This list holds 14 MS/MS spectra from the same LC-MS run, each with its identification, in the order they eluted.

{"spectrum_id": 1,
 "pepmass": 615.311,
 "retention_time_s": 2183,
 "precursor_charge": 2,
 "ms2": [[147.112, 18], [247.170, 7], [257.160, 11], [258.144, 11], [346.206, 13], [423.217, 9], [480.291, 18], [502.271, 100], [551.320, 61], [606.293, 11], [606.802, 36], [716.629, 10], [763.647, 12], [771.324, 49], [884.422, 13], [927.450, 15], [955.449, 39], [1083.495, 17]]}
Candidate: ESRPGEDIAQK
How sure: strong
Not ruled out: none
Molecular formula: C50H84N16O20
Bond coverage: 4 of 10
Peak labels: 147.112 y1 | 257.160 y2-H2O | 258.144 y2-NH3 | 346.206 y3 | 606.293 precursor-H2O(2+) | 606.802 precursor-NH3(2+) | 771.324 b7 | 884.422 b8 | 927.450 a9 | 955.449 b9 | 1083.495 b10

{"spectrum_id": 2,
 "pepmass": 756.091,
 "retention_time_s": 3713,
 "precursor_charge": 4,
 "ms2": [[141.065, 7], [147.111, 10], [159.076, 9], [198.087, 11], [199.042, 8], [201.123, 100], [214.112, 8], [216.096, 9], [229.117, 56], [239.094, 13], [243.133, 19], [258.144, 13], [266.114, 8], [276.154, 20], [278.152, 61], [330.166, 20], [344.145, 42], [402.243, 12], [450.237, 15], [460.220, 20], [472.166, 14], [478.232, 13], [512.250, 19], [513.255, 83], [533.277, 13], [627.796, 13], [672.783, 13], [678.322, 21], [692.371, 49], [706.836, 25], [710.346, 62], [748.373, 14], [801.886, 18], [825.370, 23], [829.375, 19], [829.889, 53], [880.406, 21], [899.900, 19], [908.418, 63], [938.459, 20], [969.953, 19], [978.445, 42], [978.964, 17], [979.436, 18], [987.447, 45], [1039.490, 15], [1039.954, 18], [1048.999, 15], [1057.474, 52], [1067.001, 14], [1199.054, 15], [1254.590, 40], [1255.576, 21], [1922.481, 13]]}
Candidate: VEDSGTETAGTGTGTGSTGTGGTTIDYRDEK
How sure: strong
Not ruled out: none
Molecular formula: C120H193N35O56
Bond coverage: 14 of 30
Peak labels: 141.065 internal-GT-H2O | 147.111 y1 | 159.076 internal-GT | 198.087 internal-GTG-H2O | 201.123 a2 | 216.096 internal-GTG | 229.117 b2 | 258.144 y2-H2O | 276.154 y2 | 330.166 internal-TID | 344.145 b3 | 627.796 y11(2+) | 678.322 y12(2+) | 706.836 y13(2+) | 710.346 y5 | 825.370 y6 | 829.375 y16(2+) | 899.900 y18-NH3(2+) | 908.418 y18(2+) | 938.459 y7 | 978.445 y20-H2O(2+) | 987.447 y20(2+) | 1039.490 y8 | 1057.474 y22-H2O(2+) | 1254.590 y11

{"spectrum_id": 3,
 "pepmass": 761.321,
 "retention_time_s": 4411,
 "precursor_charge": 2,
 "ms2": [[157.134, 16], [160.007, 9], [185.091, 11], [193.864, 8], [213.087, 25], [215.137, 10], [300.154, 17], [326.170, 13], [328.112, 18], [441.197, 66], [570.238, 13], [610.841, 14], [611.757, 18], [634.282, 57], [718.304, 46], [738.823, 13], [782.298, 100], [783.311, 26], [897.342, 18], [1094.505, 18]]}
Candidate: LADPDLDPDEM(ox)M(ox)K
How sure: strong
Not ruled out: none
Molecular formula: C62H100N14O26S2
Bond coverage: 3 of 12
Peak labels: 157.134 a2 | 300.154 b3 | 326.170 internal-PDL | 328.112 internal-DPD | 441.197 internal-DPDL | 611.757 y10(2+) | 718.304 y6-CH4SO | 782.298 y6 | 897.342 y7

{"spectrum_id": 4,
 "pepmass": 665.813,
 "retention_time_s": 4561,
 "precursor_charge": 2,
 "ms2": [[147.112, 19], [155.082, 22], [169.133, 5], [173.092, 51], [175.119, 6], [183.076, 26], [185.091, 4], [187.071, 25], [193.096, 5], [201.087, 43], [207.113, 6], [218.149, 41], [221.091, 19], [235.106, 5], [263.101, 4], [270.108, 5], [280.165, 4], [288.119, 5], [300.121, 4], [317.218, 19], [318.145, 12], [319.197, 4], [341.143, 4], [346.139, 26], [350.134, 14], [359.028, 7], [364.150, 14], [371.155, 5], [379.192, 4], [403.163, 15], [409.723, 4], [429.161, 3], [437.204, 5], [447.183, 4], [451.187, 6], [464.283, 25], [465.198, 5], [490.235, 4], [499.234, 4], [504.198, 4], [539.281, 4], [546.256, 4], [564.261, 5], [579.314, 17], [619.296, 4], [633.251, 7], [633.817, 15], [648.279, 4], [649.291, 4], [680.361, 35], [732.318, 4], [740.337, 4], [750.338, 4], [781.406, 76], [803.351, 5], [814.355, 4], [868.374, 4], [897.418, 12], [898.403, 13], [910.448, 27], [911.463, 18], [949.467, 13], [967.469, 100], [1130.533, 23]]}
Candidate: EAYGETTDFVAK
How sure: very strong
Not ruled out: none
Molecular formula: C59H87N13O22
Bond coverage: 10 of 11
Peak labels: 147.112 y1 | 173.092 a2 | 183.076 b2-H2O | 187.071 internal-GE | 193.096 internal-YG-CO | 201.087 b2 | 207.113 internal-AY-CO | 218.149 y2 | 221.091 internal-YG | 235.106 internal-AY | 263.101 internal-DF | 270.108 internal-GET-H2O | 288.119 internal-GET | 317.218 y3 | 346.139 b3-H2O | 350.134 internal-YGE | 364.150 b3 | 403.163 b4-H2O | 464.283 y4 | 465.198 internal-TTDF | 579.314 y5 | 633.251 b6-H2O | 680.361 y6 | 781.406 y7 | 910.448 y8 | 949.467 y9-H2O | 967.469 y9 | 1130.533 y10

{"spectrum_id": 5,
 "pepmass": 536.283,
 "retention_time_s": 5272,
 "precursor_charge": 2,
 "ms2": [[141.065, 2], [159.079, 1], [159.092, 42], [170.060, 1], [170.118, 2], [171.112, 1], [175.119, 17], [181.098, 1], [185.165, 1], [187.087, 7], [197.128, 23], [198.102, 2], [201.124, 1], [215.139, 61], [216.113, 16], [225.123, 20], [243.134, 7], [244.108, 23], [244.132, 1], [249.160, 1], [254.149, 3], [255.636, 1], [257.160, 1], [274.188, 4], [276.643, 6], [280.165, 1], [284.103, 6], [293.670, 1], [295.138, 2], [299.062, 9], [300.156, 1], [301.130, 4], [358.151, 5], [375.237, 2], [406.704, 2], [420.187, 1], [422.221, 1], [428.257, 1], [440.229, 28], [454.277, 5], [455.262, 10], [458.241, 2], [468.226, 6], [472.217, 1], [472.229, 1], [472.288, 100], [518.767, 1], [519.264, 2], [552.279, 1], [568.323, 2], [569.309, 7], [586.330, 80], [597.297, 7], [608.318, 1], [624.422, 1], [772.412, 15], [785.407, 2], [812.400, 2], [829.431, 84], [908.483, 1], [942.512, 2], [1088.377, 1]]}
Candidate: ELGWNPTVR
How sure: very strong
Not ruled out: none
Molecular formula: C48H74N14O14
Bond coverage: 8 of 8
Peak labels: 159.092 imm W | 171.112 internal-LG | 175.119 y1 | 201.124 internal-TV | 215.139 a2 | 216.113 internal-GW-CO | 225.123 b2-H2O | 243.134 b2 | 244.108 internal-GW | 257.160 y2-NH3 | 274.188 y2 | 293.670 y5(2+) | 300.156 b3 | 301.130 internal-WN | 358.151 internal-GWN | 375.237 y3 | 406.704 y7-NH3(2+) | 454.277 y4-H2O | 455.262 y4-NH3 | 468.226 b4-H2O | 472.288 y4 | 568.323 y5-H2O | 569.309 y5-NH3 | 586.330 y5 | 772.412 y6 | 812.400 y7-NH3 | 829.431 y7 | 942.512 y8

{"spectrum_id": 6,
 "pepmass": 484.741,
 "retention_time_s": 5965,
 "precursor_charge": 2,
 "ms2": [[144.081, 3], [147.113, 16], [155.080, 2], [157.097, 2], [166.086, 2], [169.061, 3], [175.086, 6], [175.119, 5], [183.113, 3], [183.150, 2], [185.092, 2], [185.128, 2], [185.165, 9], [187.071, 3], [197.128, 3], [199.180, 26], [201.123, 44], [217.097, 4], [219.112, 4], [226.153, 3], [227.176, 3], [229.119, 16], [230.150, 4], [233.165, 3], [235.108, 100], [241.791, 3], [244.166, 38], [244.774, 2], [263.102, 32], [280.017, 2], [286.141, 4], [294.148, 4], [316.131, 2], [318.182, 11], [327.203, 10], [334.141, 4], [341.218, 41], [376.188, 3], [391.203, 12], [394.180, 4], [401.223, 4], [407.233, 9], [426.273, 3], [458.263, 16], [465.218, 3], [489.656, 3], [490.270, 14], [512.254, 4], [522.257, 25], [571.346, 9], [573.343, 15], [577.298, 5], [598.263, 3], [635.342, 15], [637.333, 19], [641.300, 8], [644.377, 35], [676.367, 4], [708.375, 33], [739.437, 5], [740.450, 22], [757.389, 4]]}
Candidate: EGFLDLM(ox)K
How sure: strong
Not ruled out: none
Molecular formula: C43H69N9O14S
Bond coverage: 6 of 7
Peak labels: 147.113 y1 | 169.061 b2-H2O | 187.071 b2 | 230.150 y2-CH4SO | 294.148 y2 | 316.131 b3-H2O | 334.141 b3 | 407.233 y3 | 458.263 y4-CH4SO | 522.257 y4 | 571.346 y5-CH4SO | 635.342 y5

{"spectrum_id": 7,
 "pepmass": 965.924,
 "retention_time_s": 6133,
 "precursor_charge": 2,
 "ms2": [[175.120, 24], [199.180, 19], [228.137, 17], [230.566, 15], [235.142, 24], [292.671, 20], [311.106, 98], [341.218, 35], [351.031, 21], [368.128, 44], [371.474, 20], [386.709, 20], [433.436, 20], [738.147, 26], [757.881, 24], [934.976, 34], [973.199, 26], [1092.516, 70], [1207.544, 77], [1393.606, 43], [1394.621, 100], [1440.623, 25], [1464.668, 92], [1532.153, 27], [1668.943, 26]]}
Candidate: M(ox)YGVAWDSTEEIQTER
How sure: strong
Not ruled out: none
Molecular formula: C82H123N21O31S
Bond coverage: 6 of 15
Peak labels: 175.120 y1 | 311.106 b2 | 368.128 b3 | 1092.516 y9 | 1207.544 y10 | 1464.668 y12

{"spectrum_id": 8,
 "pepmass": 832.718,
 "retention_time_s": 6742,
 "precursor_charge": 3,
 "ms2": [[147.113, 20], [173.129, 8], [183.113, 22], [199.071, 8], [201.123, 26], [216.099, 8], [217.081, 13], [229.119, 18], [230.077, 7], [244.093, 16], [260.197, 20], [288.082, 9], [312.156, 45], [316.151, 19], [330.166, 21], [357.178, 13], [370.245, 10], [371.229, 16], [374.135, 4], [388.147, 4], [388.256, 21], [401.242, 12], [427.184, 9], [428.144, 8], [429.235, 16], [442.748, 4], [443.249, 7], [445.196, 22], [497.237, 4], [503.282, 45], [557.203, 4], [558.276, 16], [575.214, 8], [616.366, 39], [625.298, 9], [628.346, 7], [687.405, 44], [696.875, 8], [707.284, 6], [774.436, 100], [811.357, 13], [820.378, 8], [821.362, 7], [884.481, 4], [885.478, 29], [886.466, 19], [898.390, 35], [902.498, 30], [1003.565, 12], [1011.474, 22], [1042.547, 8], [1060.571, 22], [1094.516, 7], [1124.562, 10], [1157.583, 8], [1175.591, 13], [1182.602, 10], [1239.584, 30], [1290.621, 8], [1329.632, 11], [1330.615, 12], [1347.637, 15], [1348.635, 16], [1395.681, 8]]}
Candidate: ISEVEFDNSGAGDDGTQSALDQIK
How sure: very strong
Not ruled out: none
Molecular formula: C103H162N28O44
Bond coverage: 17 of 23
Peak labels: 147.113 y1 | 173.129 a2 | 183.113 b2-H2O | 199.071 internal-SE-H2O | 201.123 b2 | 216.099 internal-QS | 217.081 internal-SE | 229.119 internal-EV | 230.077 internal-DN | 244.093 internal-DQ | 260.197 y2 | 288.082 internal-GDD | 312.156 b3-H2O | 316.151 internal-SEV | 330.166 b3 | 357.178 internal-LDQ | 370.245 y3-H2O | 371.229 y3-NH3 | 388.256 y3 | 401.242 a4 | 429.235 b4 | 442.748 y8-H2O(2+) | 445.196 internal-SEVE | 503.282 y4 | 558.276 b5 | 616.366 y5 | 687.405 y6 | 774.436 y7 | 820.378 b7 | 884.481 y8-H2O | 885.478 y8-NH3 | 902.498 y8 | 1042.547 y10-H2O | 1060.571 y10 | 1157.583 y11-H2O | 1175.591 y11 | 1290.621 y12 | 1329.632 y13-H2O | 1330.615 y13-NH3 | 1347.637 y13 | 1348.635 y13 13C

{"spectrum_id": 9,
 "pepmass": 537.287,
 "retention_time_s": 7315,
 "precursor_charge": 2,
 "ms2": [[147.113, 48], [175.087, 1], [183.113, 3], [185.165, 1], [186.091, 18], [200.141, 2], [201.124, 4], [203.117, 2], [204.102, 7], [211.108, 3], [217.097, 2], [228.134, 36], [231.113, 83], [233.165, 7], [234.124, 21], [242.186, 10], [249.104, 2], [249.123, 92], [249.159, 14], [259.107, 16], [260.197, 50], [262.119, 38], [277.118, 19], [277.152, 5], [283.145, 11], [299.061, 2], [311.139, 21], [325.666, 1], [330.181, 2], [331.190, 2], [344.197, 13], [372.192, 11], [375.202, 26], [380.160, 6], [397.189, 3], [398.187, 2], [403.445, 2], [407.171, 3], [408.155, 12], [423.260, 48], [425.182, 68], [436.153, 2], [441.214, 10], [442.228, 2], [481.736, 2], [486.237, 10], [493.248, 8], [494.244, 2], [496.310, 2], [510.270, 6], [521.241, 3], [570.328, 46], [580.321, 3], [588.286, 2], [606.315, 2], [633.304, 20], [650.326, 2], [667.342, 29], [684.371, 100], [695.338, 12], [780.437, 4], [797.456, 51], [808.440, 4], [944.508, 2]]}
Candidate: EFINFYLK
How sure: very strong
Not ruled out: none
Molecular formula: C54H76N10O13
Bond coverage: 6 of 7
Peak labels: 147.113 y1 | 200.141 internal-IN-CO | 228.134 internal-IN | 234.124 internal-NF-CO | 242.186 y2-H2O | 249.123 a2 | 259.107 b2-H2O | 260.197 y2 | 262.119 internal-NF | 277.118 b2 | 277.152 y4-NH3(2+) | 283.145 internal-FY-CO | 311.139 internal-FY | 372.192 b3-H2O | 375.202 internal-FIN | 423.260 y3 | 425.182 internal-NFY | 486.237 b4-H2O | 570.328 y4 | 633.304 b5-H2O | 667.342 y5-NH3 | 684.371 y5 | 797.456 y6

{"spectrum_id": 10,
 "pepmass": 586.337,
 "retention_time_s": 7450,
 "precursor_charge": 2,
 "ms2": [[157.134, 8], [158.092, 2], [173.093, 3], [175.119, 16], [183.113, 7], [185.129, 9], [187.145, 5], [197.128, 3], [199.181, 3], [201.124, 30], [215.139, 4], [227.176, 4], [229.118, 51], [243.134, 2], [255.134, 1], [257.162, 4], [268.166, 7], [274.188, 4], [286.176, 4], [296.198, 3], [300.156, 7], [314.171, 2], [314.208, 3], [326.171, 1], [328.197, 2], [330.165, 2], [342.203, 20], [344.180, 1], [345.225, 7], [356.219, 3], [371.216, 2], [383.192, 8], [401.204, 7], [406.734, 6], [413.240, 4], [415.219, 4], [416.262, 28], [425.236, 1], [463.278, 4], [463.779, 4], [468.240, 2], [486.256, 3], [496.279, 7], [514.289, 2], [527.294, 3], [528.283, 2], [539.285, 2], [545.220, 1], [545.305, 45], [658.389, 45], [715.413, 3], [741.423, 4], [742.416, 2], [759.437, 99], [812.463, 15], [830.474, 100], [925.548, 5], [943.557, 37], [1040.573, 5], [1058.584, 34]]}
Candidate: IDIATLEAAVR
How sure: very strong
Not ruled out: none
Molecular formula: C51H90N14O17
Bond coverage: 10 of 10
Peak labels: 157.134 internal-IA-CO | 158.092 y1-NH3 | 173.093 internal-AT | 175.119 y1 | 185.129 internal-IA | 187.145 internal-TL-CO | 197.128 internal-TL-H2O | 201.124 a2 | 215.139 internal-TL | 229.118 b2 | 243.134 internal-LE | 257.162 y2-NH3 | 268.166 internal-IAT-H2O | 274.188 y2 | 286.176 internal-IAT | 300.156 internal-DIA | 314.171 internal-LEA | 314.208 a3 | 326.171 internal-TLE-H2O | 328.197 y3-NH3 | 342.203 b3 | 344.180 internal-TLE | 345.225 y3 | 371.216 y7-H2O(2+) | 401.204 internal-DIAT | 406.734 y8-H2O(2+) | 413.240 b4 | 415.219 internal-ATLE | 416.262 y4 | 463.278 y9-H2O(2+) | 463.779 y9-H2O(2+) 13C | 496.279 b5-H2O | 514.289 b5 | 527.294 y5-H2O | 528.283 y5-NH3 | 545.305 y5 | 658.389 y6 | 741.423 y7-H2O | 742.416 y7-NH3 | 759.437 y7 | 812.463 y8-H2O | 830.474 y8 | 925.548 y9-H2O | 943.557 y9 | 1040.573 y10-H2O | 1058.584 y10

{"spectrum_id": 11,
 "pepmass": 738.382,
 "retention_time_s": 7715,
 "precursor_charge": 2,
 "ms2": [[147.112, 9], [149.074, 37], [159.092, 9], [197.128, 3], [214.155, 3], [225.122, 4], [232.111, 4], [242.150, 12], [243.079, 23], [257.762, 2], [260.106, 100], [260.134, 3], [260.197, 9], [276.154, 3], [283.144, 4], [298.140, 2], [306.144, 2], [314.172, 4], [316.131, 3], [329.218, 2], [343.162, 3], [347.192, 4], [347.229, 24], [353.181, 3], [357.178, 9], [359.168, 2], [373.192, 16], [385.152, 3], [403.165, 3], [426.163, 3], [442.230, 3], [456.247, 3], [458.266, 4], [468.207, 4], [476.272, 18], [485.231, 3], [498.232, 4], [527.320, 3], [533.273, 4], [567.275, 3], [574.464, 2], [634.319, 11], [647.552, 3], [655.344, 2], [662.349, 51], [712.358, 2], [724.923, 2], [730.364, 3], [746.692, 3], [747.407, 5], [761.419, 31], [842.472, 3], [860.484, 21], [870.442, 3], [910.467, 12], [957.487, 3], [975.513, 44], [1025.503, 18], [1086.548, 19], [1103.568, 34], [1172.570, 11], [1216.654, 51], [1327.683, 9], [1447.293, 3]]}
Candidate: MQLQDVVWESLK
How sure: very strong
Not ruled out: none
Molecular formula: C66H106N16O20S
Bond coverage: 10 of 11
Peak labels: 147.112 y1 | 159.092 imm W | 214.155 internal-QL-CO | 232.111 a2 | 242.150 internal-QL | 243.079 b2-NH3 | 260.106 b2 | 260.197 y2 | 314.172 internal-DVV | 316.131 internal-WE | 329.218 y3-H2O | 343.162 internal-QDV | 347.229 y3 | 357.178 internal-LQD | 373.192 b3 | 442.230 internal-QDVV | 456.247 internal-LQDV | 476.272 y4 | 485.231 internal-QLQD | 662.349 y5 | 761.419 y6 | 842.472 y7-H2O | 860.484 y7 | 975.513 y8 | 1086.548 y9-NH3 | 1103.568 y9 | 1216.654 y10 | 1327.683 y11-NH3

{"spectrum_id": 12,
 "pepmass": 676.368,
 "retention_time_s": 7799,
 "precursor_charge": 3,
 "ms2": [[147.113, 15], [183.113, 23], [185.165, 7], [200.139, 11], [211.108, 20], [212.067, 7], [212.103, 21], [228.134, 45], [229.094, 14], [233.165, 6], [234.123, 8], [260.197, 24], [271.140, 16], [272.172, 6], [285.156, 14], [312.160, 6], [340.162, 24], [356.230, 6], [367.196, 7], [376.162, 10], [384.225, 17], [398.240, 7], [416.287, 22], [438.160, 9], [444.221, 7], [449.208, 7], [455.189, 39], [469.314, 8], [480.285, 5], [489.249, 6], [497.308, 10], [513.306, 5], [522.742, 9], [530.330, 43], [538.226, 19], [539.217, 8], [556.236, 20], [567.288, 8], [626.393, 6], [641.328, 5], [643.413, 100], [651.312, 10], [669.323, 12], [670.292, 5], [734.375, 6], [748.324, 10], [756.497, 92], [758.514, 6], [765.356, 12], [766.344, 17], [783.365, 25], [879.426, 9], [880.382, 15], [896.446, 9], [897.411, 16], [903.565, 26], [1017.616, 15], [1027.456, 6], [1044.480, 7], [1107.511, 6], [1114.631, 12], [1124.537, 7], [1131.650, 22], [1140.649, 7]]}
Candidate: LNPNQDTINNFLLNGVIK
How sure: very strong
Not ruled out: none
Molecular formula: C90H147N25O28
Bond coverage: 12 of 17
Peak labels: 147.113 y1 | 200.139 a2 | 211.108 b2-NH3 | 212.103 internal-NP | 228.134 b2 | 229.094 internal-NN | 260.197 y2 | 271.140 internal-NGV | 285.156 internal-LNG | 340.162 internal-PNQ | 376.162 internal-NNF | 384.225 internal-LNGV | 398.240 internal-LLNG | 416.287 y4 | 455.189 internal-PNQD | 489.249 internal-INNF | 513.306 y5-NH3 | 530.330 y5 | 556.236 internal-PNQDT | 567.288 b5 | 626.393 y6-NH3 | 643.413 y6 | 669.323 internal-PNQDTI | 756.497 y7 | 765.356 b7-H2O | 766.344 b7-NH3 | 783.365 b7 | 879.426 b8-NH3 | 896.446 b8 | 903.565 y8 | 1017.616 y9 | 1107.511 b10-NH3 | 1114.631 y10-NH3 | 1124.537 b10 | 1131.650 y10

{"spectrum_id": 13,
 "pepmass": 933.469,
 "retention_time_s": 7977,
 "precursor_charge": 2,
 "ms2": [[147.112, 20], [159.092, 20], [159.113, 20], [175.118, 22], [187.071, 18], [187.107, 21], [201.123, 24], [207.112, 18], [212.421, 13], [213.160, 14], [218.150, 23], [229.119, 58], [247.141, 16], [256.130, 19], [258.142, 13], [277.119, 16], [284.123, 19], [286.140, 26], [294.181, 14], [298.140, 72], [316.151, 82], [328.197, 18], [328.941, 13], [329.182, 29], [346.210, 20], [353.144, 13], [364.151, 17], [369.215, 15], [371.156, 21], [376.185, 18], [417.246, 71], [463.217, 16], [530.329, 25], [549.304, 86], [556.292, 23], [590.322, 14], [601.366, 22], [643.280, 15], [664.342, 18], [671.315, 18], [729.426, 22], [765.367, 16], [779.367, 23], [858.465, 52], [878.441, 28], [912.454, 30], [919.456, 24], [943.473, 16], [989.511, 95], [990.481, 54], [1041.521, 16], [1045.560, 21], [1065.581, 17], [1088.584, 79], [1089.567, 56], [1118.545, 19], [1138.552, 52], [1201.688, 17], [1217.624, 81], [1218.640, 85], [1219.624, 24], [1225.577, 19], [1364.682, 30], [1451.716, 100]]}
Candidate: IDSVSFEVMEQALAQAK
How sure: very strong
Not ruled out: none
Molecular formula: C81H132N20O28S
Bond coverage: 15 of 16
Peak labels: 147.112 y1 | 159.113 internal-SV-CO | 187.107 internal-SV | 201.123 a2 | 218.150 y2 | 229.119 b2 | 277.119 internal-FE | 298.140 b3-H2O | 316.151 b3 | 328.197 y3-H2O | 329.182 y3-NH3 | 346.210 y3 | 364.151 internal-SFE | 376.185 internal-FEV | 417.246 y4 | 463.217 internal-VSFE | 530.329 y5 | 601.366 y6 | 729.426 y7 | 858.465 y8 | 989.511 y9 | 1088.584 y10 | 1217.624 y11 | 1364.682 y12 | 1451.716 y13

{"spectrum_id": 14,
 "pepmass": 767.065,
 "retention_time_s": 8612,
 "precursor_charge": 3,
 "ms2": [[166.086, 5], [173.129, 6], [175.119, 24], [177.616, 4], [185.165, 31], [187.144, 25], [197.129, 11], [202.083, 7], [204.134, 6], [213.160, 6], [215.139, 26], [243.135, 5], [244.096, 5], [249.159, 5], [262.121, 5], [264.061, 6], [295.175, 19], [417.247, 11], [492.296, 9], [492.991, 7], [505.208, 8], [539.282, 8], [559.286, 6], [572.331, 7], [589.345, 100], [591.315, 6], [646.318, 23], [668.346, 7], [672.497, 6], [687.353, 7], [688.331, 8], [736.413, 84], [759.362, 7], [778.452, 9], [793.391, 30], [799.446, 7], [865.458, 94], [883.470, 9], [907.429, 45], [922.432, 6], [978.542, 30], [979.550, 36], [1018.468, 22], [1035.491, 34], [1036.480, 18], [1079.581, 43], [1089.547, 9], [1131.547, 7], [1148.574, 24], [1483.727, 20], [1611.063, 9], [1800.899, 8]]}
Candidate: ITVGDALFGASGMTIEFPGFLR
How sure: strong
Not ruled out: none
Molecular formula: C106H163N25O30S
Bond coverage: 9 of 21
Peak labels: 175.119 y1 | 187.144 a2 | 197.129 b2-H2O | 215.139 b2 | 243.135 internal-IE | 295.175 y5(2+) | 492.296 y4 | 539.282 b6-H2O | 589.345 y5 | 736.413 y6 | 865.458 y7 | 978.542 y8 | 979.550 y8 13C | 1079.581 y9 | 1089.547 b12

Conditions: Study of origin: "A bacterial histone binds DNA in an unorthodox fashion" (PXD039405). Sample details: organism: Bdellovibrio bacteriovorus; material: cells; extract: whole cell extract; method: Q Exactive, HCD, 120 min gradient. Proteolysis was carried out with trypsin. For these spectra the fragmentation method was HCD.